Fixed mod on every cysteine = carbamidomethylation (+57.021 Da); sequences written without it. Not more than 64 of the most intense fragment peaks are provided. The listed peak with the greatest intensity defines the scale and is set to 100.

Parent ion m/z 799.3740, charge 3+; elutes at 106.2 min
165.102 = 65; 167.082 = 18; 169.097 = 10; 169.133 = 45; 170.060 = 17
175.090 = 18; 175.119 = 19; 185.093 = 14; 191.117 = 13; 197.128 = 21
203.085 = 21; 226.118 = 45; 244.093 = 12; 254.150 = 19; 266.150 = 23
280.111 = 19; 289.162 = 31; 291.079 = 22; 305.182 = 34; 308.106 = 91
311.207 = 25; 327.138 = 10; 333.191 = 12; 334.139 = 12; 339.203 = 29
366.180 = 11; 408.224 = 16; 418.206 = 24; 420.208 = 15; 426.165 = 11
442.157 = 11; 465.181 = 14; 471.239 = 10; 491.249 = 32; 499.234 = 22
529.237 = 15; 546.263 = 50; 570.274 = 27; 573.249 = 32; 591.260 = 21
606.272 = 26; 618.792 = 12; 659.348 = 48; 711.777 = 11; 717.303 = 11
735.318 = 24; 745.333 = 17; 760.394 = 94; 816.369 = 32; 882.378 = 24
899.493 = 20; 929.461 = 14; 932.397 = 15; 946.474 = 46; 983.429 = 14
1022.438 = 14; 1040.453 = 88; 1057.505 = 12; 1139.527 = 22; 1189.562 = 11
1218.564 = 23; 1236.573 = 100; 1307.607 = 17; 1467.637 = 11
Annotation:
305.182 y3 +GTK
420.208 y4 +D
491.249 y5 +A
606.272 y6 +D
735.318 y7 +E
882.378 y8 +F
983.429 y9 +T
1040.453 y10 +G
1139.527 y11 +V
1236.573 y12 +P
618.792 y12²⁺
1307.607 y13 +A
1467.637 y14 +C
308.106 b2 +FC
591.260 b5 +PSV
745.333 b7 +PG
816.369 b8 +A
929.461 b9 +L
717.303 y7-H2O
1022.438 y10-H2O
1218.564 y12-H2O
573.249 b5-H2O
280.111 a2
167.082 int PS-H2O
169.097 int AP
169.133 int VP-CO
185.093 int PS
197.128 int VP
226.118 int PGA
244.093 int ADG
254.150 int VPG
339.203 int PGAL
499.234 int PGALC
570.274 int PGALCA
Interpretation: FCPSVPGALCAPVGTFEDADGTK 90%
Monoisotopic mass: 2395.0824 Da
Error: +7.4 ppm
Explained intensity: 57%
Cleavages seen: 16 of 22
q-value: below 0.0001
Protein's organism: Glycine max
Neutral mass: 2395.100 Da
Order not fixed by the main ion series: F1-C2, P3-V5, P6-G7, G21-K23
Apparently also in the isolation window: MAFDYYASGAEDQWTLQENR, 3+, precursor 799.01. Ions: y1 175.119, b2 203.085, y2 289.162, y3 418.206, b4 465.181, y4 546.263, y5 659.348, y6 760.394, y7 946.474, y9 1189.562

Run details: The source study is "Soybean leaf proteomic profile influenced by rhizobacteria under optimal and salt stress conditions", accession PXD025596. The sample analysed here came from Glycine max. Sample conditions: material: leaf; setting: growth chamber, vermiculite; time: 28 days after planting. Proteins were subjected to digestion with trypsin. Acquired on Q Exactive HF.